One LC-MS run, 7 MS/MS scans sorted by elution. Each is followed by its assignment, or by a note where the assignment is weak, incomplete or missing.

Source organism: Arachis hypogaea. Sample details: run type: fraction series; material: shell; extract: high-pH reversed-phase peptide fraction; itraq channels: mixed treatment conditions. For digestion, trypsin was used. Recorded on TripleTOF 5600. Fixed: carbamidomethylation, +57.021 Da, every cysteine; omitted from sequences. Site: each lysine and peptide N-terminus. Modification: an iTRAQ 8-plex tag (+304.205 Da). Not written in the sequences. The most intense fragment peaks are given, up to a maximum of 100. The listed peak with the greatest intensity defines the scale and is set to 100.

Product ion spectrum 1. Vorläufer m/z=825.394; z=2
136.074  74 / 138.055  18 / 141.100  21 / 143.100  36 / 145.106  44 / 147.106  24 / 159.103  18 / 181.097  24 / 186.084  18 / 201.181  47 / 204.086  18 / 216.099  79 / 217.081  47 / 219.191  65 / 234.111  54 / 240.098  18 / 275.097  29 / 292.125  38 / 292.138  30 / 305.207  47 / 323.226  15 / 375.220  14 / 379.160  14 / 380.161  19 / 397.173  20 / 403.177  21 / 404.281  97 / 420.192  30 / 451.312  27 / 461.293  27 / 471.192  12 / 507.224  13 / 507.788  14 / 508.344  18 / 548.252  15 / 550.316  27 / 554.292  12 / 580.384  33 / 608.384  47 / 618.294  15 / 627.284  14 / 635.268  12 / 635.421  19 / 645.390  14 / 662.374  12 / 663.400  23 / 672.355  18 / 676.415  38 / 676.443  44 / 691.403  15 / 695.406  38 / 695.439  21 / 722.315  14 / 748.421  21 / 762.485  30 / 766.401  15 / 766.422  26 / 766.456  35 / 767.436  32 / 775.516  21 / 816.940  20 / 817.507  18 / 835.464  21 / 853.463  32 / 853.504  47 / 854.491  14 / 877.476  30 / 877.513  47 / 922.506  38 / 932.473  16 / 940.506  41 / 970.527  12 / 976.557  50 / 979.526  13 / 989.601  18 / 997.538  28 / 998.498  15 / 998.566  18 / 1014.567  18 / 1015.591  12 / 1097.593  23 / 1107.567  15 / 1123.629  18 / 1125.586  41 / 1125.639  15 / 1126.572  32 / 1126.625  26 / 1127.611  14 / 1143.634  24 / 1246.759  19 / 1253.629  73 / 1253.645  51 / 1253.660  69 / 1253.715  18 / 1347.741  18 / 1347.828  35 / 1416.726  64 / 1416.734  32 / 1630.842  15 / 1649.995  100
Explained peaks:
* 234.111 = y2 +QS
* 397.173 = y3 +Y
* 404.281 = b1 +V
* 695.406 = b4 +GFS
* 853.463 = b6 +AS
* 940.506 = b7 +S
* 997.538 = b8 +G
* 1125.586 = b9 +Q
* 1253.645 = b10 +Q
* 1416.726 = b11 +Y
* 216.099 = y2-H2O
* 217.081 = y2-NH3
* 379.160 = y3-H2O
* 507.224 = y4-H2O
* 748.421 = b5-H2O
* 835.464 = b6-H2O
* 922.506 = b7-H2O
* 979.526 = b8-H2O
* 1107.567 = b9-H2O
* 580.384 = a3
* 1097.593 = a9
* 420.192 = int QQY
* 548.252 = int QQYQ
* 136.074 = immonium Y
Match: VGFSASSGQQYQS
Reliability: high, 99%
Intensity explained: 31%; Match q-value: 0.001; Precursor neutral mass: 1648.773 Da

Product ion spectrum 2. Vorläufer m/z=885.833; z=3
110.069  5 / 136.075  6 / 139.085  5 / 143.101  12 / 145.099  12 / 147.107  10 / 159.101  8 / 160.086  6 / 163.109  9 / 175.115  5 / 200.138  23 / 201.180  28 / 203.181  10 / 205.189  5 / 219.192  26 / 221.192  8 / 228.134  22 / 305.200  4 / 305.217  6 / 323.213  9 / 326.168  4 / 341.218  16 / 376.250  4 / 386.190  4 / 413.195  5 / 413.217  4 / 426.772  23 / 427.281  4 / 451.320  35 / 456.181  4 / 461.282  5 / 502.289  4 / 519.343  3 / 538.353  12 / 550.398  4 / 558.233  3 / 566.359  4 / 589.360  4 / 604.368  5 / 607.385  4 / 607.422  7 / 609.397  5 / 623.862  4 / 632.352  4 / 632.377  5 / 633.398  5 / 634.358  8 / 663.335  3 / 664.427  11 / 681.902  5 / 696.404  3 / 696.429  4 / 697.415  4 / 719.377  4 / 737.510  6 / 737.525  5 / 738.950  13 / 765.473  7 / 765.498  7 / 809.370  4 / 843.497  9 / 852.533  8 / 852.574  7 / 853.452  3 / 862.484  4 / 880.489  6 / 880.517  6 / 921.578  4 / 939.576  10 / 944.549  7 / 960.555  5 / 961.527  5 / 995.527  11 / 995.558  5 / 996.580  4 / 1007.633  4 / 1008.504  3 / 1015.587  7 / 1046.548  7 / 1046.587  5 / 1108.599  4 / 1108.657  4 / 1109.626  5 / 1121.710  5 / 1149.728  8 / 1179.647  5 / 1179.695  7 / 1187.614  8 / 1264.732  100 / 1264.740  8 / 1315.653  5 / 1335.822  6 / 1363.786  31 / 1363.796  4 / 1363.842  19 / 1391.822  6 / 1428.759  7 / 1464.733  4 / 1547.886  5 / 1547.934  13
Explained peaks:
* 451.320 = y1 +K
* 664.427 = y4 +GGV
* 765.473 = y5 +T
* 880.517 = y6 +D
* 995.527 = y7 +N[+0.9840]
* 1108.599 = y8 +I
* 1179.647 = y9 +A
* 1391.822 = y11 +VI
* 696.404 = y11 2+
* 737.510 = b1 +K
* 852.533 = b2 +D
* 426.772 = b2 2+
* 939.576 = b3 +S
* 1149.728 = b5 +PL
* 1264.732 = b6 +D
* 1363.796 = b7 +V
* 738.950 = b8 2+ +I
* 1547.934 = b9 +A
* 862.484 = y6-H2O
* 921.578 = b3-H2O
* 461.282 = b3-H2O 2+
* 566.359 = b5-H2O 2+
* 623.862 = b6-H2O 2+
* 1121.710 = a5
* 326.168 = int PLD
Match: KDSPLDVIAIN[+0.9840]DTGGVK
Reliability: high, 99%
Intensity explained: 35%; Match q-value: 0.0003; Precursor neutral mass: 2654.477 Da

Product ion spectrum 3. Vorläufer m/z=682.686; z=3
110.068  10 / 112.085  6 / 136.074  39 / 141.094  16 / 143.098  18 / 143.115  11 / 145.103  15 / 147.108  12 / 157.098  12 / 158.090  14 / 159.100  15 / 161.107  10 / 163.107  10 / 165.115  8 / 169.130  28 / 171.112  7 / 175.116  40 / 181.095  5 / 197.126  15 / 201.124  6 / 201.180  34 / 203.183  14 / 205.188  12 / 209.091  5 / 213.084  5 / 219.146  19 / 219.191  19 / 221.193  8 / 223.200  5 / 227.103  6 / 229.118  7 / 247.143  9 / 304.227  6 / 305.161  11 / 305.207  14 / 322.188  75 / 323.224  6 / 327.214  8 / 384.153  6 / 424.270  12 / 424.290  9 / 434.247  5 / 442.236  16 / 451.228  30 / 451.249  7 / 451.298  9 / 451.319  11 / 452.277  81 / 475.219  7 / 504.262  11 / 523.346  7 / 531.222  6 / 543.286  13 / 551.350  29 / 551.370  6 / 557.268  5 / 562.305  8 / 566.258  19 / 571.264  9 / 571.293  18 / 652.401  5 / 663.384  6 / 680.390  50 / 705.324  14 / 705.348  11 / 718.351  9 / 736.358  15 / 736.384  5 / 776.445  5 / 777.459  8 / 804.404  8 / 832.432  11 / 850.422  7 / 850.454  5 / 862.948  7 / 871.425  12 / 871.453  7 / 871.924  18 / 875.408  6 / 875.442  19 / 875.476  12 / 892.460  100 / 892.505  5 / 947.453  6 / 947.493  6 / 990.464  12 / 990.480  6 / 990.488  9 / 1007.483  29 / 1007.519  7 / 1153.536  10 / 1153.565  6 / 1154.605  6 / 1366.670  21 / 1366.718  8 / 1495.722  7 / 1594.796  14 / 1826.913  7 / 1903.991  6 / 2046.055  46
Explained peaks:
* 175.116 = y1 +R
* 322.188 = y2 +F
* 451.228 = y3 +E
* 566.258 = y4 +D
* 892.460 = y7 +AVR
* 1007.483 = y8 +N[+0.9840]
* 1366.670 = y11 +PVY
* 1495.722 = y12 +E
* 1594.796 = y13 +V
* 452.277 = b1 +F
* 551.350 = b2 +V
* 680.390 = b3 +E
* 777.459 = b4 +P
* 1154.605 = b7 +VYN[+0.9840]
* 862.948 = b12 2+
* 158.090 = y1-NH3
* 305.161 = y2-NH3
* 705.324 = y5-NH3
* 804.404 = y6-NH3
* 875.442 = y7-NH3
* 990.464 = y8-NH3
* 1153.536 = y9-NH3
* 424.290 = a1
* 523.346 = a2
* 652.401 = a3
* 2046.055 = precursor
* 171.112 = int AV
* 201.124 = int VE-CO
* 209.091 = int EP-H2O
* 227.103 = int EP
* 229.118 = int VE
* 327.214 = int AVR
* 475.219 = int PVYN[+0.9840]
* 136.074 = immonium Y
Match: FVEPVYN[+0.9840]AVRDEFR
Reliability: high, 99%
Intensity explained: 53%; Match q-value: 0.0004; Precursor neutral mass: 2045.036 Da

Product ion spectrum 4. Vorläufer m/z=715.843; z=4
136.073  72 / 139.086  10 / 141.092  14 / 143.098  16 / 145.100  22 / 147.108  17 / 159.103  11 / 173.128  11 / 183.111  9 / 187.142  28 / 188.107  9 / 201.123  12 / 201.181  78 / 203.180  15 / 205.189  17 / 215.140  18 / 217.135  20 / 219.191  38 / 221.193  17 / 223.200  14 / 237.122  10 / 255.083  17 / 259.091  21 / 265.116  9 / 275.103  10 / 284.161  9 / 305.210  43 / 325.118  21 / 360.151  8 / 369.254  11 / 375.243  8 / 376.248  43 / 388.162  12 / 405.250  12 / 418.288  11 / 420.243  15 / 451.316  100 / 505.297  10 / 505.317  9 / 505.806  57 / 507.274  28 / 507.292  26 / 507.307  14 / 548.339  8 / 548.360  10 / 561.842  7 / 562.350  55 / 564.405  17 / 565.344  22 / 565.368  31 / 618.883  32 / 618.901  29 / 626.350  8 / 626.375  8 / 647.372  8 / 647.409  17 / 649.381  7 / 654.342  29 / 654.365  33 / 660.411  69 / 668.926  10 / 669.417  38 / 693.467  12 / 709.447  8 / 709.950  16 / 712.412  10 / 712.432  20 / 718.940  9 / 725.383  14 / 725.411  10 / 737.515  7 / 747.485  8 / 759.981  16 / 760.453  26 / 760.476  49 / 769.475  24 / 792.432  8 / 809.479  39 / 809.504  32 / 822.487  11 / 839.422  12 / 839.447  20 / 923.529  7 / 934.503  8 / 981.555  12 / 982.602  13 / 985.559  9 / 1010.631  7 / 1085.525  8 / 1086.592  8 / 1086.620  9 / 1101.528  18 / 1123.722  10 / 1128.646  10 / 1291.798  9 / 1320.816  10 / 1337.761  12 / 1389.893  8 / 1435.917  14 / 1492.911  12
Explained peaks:
* 451.316 = y1 +K
* 564.405 = y2 +L
* 822.487 = y4 +EE
* 985.559 = y5 +Y
* 1086.592 = y6 +T
* 376.248 = b1 +A
* 507.292 = b2 +M
* 654.365 = b3 +F
* 725.383 = b4 +A
* 839.447 = b5 +N
* 1085.525 = b7 +MD
* 626.375 = a3
Match: AMFANMDTDNSGTITYEELK via the M+1 peak
Reliability: low, 55%
Lower-ranked matches: AMFANMDTDN[+0.9840]SGTITYEELK [low, 40%]
The 1 Da shift has two readings: isotope or deamidation.
Precursor neutral mass: 2859.343 Da (M+1 peak)

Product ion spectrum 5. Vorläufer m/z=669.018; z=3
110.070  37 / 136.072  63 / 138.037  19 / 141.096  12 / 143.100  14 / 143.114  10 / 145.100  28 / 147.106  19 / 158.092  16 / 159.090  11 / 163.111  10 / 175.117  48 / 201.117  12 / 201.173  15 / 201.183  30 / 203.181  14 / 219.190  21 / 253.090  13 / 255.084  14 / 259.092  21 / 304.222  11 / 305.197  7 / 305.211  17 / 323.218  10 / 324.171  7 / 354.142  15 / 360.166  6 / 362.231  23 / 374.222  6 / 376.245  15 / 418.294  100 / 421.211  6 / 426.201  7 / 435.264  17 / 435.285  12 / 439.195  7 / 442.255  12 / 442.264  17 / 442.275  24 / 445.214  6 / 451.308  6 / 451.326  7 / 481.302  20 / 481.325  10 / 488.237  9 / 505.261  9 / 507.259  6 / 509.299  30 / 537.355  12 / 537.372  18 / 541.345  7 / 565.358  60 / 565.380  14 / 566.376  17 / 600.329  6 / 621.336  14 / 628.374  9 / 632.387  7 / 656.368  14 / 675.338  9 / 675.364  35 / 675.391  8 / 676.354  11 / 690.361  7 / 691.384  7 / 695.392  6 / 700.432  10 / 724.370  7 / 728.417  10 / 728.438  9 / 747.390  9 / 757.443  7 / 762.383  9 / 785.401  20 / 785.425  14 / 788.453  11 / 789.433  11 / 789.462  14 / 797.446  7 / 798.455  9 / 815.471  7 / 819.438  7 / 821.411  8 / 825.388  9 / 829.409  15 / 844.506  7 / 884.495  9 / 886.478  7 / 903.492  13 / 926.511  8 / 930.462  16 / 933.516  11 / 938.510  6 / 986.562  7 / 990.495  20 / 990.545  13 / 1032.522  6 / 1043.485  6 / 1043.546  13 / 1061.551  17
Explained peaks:
* 175.117 = y1 +R
* 505.261 = y4 +QMA
* 675.364 = y6 +GI
* 788.453 = y7 +L
* 903.492 = y8 +D
* 990.495 = y9 +S
* 1061.551 = y10 +A
* 418.294 = b1 +L
* 565.358 = b2 +F
* 728.438 = b3 +Y
* 815.471 = b4 +S
* 158.092 = y1-NH3
* 360.166 = y3-NH3
* 488.237 = y4-NH3
* 1043.546 = y10-H2O
* 797.446 = b4-H2O
* 926.511 = b5-NH3
* 537.372 = a2
* 700.432 = a3
* 789.462 = y7 M+1
* 798.455 = b4-H2O M+1
Match: LFYSQASDLGIQMAR via the M+1 peak
Reliability: fairly high, 95%
Lower-ranked matches: LFYSQ[+0.9840]ASDLGIQMAR [very low, 5%]
The 1 Da shift has two readings: isotope or deamidation.
Intensity explained: 30%; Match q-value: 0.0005; Precursor neutral mass: 2004.032 Da (M+1 peak)

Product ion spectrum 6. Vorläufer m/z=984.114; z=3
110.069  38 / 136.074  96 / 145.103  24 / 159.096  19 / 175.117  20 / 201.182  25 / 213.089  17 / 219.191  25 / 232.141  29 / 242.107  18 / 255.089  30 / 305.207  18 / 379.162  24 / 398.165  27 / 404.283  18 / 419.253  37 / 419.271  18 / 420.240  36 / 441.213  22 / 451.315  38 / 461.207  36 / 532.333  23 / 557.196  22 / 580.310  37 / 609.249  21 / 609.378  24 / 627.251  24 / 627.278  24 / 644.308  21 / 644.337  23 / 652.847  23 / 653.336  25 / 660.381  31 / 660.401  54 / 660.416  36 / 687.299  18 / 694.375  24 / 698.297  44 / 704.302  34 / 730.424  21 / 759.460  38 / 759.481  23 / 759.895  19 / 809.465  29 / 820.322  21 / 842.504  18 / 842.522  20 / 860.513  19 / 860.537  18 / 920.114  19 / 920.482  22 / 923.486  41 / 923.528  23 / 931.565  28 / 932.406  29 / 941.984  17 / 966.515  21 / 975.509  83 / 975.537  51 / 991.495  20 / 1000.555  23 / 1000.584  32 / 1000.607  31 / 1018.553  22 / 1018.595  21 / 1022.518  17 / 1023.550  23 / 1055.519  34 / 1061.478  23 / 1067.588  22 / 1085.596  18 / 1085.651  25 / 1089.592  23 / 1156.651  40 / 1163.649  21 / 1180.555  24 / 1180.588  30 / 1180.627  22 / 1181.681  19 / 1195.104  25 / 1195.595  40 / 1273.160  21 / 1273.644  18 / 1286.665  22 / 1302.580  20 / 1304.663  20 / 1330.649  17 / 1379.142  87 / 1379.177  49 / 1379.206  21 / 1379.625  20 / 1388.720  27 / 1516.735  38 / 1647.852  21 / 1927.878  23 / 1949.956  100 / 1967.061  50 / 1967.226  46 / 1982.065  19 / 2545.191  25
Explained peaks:
* 175.117 = y1 +R
* 232.141 = y2 +G
* 461.207 = y4 +ND
* 704.302 = y6 +QD
* 932.406 = y8 +ID
* 1302.580 = y11 +IQE
* 1927.878 = y16
* 420.240 = b1 +D
* 923.486 = b6
* 580.310 = b8 2+ +VH
* 694.375 = b10 2+ +LD
* 1516.735 = b11 +E
* 1379.142 = b22-H2O 2+
* 1379.625 = b22-NH3 2+
* 110.069 = immonium H
Match: DFGLGEVHLDEMIQEIDQDNDGR via the M+1 peak
Reliability: high, 98%
Intensity explained: 18%; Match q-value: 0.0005; Precursor neutral mass: 2949.320 Da (M+1 peak)

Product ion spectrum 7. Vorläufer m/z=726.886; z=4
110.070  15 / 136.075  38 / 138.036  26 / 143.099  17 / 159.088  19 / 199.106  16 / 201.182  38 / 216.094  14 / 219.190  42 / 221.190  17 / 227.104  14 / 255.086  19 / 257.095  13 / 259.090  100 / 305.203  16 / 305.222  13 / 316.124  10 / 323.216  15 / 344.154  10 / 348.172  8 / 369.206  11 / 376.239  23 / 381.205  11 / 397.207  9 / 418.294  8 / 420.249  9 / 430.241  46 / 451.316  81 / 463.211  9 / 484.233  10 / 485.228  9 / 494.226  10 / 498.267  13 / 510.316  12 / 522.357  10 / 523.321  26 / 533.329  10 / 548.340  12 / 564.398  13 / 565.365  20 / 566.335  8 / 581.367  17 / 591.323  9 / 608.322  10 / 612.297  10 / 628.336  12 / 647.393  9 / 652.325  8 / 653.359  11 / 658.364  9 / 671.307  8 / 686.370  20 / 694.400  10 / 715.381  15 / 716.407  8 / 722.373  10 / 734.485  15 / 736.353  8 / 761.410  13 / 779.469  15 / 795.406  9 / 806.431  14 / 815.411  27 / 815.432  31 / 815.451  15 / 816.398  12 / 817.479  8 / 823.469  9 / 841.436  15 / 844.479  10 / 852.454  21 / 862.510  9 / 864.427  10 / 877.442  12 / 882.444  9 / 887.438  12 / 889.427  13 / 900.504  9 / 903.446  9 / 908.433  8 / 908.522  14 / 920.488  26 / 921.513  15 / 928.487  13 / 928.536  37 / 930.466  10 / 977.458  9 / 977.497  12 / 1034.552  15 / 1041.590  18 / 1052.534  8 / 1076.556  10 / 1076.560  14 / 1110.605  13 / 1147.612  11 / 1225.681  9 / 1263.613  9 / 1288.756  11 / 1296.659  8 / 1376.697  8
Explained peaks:
* 451.316 = y1 +K
* 565.365 = y2 +N
* 694.400 = y3 +E
* 920.488 = y5 +PE
* 1034.552 = y6 +N
* 1147.612 = y7 +L
* 523.321 = b2 +AF
* 686.370 = b3 +Y
* 815.432 = b4 +E
* 1041.590 = b6 +LL
* 548.340 = y2-NH3
* 806.431 = y4-NH3
* 1110.605 = b7-H2O
* 136.075 = immonium Y
Match: AFYELLSQSSLNVLNPEENK via the M+1 peak
Reliability: medium, 65%
Lower-ranked matches: AFYELLSQSSLN[+0.9840]VLNPEENK [very low, 25%]; AFYELLSQ[+0.9840]SSLNVLNPEENK [very low, 5%]
The 1 Da shift has two readings: isotope or deamidation.
Precursor neutral mass: 2903.515 Da (M+1 peak)